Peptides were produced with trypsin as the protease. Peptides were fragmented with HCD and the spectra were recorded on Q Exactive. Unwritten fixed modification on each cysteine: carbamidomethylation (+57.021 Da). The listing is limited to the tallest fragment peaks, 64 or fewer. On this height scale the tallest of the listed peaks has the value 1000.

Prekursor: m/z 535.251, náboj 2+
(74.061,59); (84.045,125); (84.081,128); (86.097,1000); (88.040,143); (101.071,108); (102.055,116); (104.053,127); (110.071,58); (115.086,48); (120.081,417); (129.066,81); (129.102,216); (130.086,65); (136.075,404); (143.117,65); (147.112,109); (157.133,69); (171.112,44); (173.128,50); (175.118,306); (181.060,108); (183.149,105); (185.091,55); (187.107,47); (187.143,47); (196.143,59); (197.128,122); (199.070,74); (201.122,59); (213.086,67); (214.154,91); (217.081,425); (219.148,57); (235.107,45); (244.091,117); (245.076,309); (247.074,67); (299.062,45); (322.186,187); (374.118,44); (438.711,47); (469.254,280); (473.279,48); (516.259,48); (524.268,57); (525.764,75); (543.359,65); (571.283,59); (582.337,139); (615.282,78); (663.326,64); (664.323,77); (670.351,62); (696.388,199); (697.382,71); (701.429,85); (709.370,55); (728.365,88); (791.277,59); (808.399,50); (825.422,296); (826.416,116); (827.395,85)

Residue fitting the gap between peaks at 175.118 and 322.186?
Gap 147.068: phenylalanine (F), residue mass 147.068.

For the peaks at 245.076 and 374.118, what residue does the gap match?
The difference is 129.042, which corresponds to glutamate (E), residue mass 129.043.

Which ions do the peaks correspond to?
y1 +R (175.118), y2 +F (322.186), y3 +F (469.254), y4 +L (582.337), y6 +EN (825.422), b2 +DE (245.076), b3 +E (374.118), y6-NH3 (808.399), a1 (88.040), a2 (217.081), internal EN (244.091), immonium E-H2O (84.045), immonium L/I (86.097), immonium E (102.055), immonium F (120.081)

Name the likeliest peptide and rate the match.
DEENLFFR
Posterior probability: 0.99
Also possible: n/a

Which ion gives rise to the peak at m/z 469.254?
The peak at m/z 469.254 is assigned to y3, which represents the last 3 residues (FFR), charge 1+.

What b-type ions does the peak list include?
b2 and b3.

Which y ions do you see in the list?
y1, y2, y3, y4 and y6.